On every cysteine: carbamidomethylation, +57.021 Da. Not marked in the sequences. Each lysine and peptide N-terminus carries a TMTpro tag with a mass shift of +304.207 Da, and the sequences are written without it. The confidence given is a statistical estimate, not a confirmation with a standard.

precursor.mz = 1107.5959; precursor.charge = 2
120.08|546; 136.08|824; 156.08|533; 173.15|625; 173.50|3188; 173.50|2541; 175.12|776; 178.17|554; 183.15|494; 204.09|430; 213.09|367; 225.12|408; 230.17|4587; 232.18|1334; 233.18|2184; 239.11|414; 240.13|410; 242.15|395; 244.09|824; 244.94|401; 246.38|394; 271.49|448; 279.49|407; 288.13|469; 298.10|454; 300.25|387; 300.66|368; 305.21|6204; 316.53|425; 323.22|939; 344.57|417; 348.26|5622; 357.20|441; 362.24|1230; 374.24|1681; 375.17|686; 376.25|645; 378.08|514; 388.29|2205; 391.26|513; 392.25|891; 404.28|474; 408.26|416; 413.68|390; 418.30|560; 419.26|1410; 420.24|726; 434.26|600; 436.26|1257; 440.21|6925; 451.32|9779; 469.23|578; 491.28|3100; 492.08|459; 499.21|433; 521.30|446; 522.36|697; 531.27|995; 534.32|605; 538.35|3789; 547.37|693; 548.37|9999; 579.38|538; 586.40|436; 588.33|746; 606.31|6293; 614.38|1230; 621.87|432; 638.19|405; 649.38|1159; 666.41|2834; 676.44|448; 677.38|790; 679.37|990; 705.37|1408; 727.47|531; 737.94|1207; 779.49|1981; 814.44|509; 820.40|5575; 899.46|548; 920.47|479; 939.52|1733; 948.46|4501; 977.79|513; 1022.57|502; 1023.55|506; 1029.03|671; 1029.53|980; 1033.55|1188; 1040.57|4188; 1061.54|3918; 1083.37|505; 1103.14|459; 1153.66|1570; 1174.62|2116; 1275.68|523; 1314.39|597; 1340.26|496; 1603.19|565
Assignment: GEDVDQLITCIQSK (99%)
Modified residues: only the fixed ones | Elemental formula: C82[13C]14H162N20[15N]4O32S | Monoisotopic mass: 2213.1859 Da | Precursor error: -3.9 ppm | Protein match: Pyridoxal-dependent decarboxylase domain-containing protein 1 (Pdxdc1, A0A1W2Q6L1) | Residues: 509-522 | Organism: Rattus norvegicus | Observed mass: 2213.177 Da | Stretches of unproven order: none
Fragment assignments: 305.21: whole tag | 362.24: b1 | 375.17: internal ITC | 451.32: y1 | 491.28: b2 | 538.35: y2 | 606.31: b3 | 649.38: y3-NH3 | 666.41: y3 | 677.38: a4 | 705.37: b4 | 779.49: y4 | 820.40: b5 | 920.47: a6 | 939.52: y5 | 948.46: b6 | 1022.57: y6-H2O | 1023.55: y6-NH3 | 1033.55: a7 | 1040.57: y6 | 1061.54: b7 | 1153.66: y7 | 1174.62: b8 | 1275.68: b9

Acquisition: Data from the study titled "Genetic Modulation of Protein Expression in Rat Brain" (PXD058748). Sample from Rattus norvegicus. Protein digestion was performed with trypsin. MS/MS on Orbitrap Fusion, fragmentation by HCD.